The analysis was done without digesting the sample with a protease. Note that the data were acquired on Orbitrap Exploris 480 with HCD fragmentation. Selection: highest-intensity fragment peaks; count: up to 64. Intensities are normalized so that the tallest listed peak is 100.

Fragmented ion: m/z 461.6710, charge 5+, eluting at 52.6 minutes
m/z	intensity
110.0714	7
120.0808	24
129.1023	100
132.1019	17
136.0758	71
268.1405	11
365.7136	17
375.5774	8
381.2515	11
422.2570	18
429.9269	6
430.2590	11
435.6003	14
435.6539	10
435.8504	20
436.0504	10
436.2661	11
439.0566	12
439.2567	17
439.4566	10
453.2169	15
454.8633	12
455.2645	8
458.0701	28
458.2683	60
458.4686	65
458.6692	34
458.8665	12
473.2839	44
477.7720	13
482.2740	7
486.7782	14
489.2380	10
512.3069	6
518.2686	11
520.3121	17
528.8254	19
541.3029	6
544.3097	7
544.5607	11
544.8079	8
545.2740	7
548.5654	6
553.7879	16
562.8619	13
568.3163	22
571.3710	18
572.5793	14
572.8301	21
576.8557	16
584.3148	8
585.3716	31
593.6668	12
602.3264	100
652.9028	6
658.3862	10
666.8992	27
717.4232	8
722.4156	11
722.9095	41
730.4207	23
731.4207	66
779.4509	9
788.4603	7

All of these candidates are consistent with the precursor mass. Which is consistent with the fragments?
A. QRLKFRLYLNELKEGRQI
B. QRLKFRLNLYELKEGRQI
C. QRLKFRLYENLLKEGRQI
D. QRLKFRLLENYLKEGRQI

The answer is B. Matches (b and y ions) = 10 for A, 12 for B, 8 for C and 8 for D.

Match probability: 0.99
Annotated peaks:
132.10 y1
473.28 y4
602.33 y5
730.42 y6
365.71 y6^2+
422.26 y7^2+
486.78 y8^2+
593.67 y14^3+
528.83 b8^2+
585.37 b9^2+
666.90 b10^2+
731.42 b11^2+
584.31 y5-H2O
477.77 y8-H2O^2+
268.14 b2-NH3
520.31 b8-NH3^2+
576.86 b9-NH3^2+
658.39 b10-NH3^2+
722.42 b11-H2O^2+
722.91 b11-NH3^2+
779.45 b12-NH3^2+
458.07 prec-H2O^5+
458.27 prec-NH3^5+
120.08 immonium F
136.08 immonium Y
458.47 prec-NH3^5+ isotope
458.67 prec-NH3^5+ 2nd isotope
458.87 prec-NH3^5+ 3rd isotope